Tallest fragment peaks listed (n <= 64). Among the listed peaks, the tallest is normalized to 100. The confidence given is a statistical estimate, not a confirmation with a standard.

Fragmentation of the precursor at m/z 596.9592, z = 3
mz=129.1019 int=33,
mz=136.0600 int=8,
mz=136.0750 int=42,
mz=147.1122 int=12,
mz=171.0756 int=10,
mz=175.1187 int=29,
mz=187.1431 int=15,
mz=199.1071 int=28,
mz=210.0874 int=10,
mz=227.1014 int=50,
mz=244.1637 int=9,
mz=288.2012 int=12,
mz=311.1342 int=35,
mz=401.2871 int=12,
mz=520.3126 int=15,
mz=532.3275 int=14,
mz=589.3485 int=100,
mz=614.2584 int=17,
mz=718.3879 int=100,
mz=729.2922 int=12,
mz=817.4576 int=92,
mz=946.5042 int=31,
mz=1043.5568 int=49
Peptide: ESGMNLNPEVEGMLIR
Conf.: 0.99
Monoisotopic mass: 1787.8546 Da
Mass error: +0.7 ppm
Share of listed intensity explained: 74%
Assigned peaks: y1+ (175.1187); y2+ (288.2012); y3+ (401.2871); y4+ (532.3275); y5+ (589.3485); y6+ (718.3879); y7+ (817.4576); y8+ (946.5042); y9+ (1043.5568); b6-H2O+ (614.2584); b7-NH3+ (729.2922); internal PE-CO (199.1071); internal PE (227.1014)

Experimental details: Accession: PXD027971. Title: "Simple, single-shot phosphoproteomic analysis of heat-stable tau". Organisms in this study: Macaca mulatta and Rattus norvegicus. Sample details: material: dorsolateral prefrontal cortex; time: 7 years of age; age group: young; extract: heat-stable fraction, total lysate (unenriched). Digestion was done with trypsin. Acquisition instrument: Q Exactive.